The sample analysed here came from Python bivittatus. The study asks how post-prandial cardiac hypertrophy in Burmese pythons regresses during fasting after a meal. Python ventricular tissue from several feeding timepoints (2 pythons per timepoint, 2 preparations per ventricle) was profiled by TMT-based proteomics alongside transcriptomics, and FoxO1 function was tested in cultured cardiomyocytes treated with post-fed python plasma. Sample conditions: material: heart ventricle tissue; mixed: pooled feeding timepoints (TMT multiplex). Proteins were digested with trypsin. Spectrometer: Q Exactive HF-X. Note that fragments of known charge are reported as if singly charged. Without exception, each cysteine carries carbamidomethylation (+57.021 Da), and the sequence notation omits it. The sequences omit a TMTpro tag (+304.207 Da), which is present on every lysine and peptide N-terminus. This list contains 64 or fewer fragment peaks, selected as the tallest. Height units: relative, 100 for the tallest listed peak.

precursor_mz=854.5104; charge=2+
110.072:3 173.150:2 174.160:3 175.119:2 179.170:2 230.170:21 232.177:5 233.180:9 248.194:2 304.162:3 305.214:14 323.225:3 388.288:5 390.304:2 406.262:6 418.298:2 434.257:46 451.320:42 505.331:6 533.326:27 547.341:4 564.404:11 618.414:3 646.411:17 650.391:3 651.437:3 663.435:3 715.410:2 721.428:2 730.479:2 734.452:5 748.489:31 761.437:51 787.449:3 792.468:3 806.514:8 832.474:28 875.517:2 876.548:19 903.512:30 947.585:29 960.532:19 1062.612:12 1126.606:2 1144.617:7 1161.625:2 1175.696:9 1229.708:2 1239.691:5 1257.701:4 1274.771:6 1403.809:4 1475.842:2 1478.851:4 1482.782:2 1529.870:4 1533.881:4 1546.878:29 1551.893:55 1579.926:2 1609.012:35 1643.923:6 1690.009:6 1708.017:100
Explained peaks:
| m/z | ion |
|---|---|
| 451.320 | y1 +K |
| 564.404 | y2 +L |
| 651.437 | y3 +S |
| 748.489 | y4 +P |
| 876.548 | y6 +AG |
| 947.585 | y7 +A |
| 1062.612 | y8 +D |
| 1175.696 | y9 +L |
| 1274.771 | y10 +V |
| 434.257 | b1 +E |
| 533.326 | b2 +V |
| 646.411 | b3 +L |
| 761.437 | b4 +D |
| 832.474 | b5 +A |
| 903.512 | b6 +A |
| 960.532 | b7 +G |
| 1144.617 | b9 +PS |
| 1257.701 | b10 +L |
| 730.479 | y4-H2O |
| 1126.606 | b9-H2O |
| 1239.691 | b10-H2O |
| 406.262 | a1 |
| 505.331 | a2 |
| 618.414 | a3 |
| 875.517 | a6 |
| 1229.708 | a10 |
| 1708.017 | parent |
| 305.214 | tag ion |
Interpretation: EVLDAAGPSLK (prob. 99%)
Precursor mass error: -0.1 ppm; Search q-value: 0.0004; Measured neutral mass: 1707.006 Da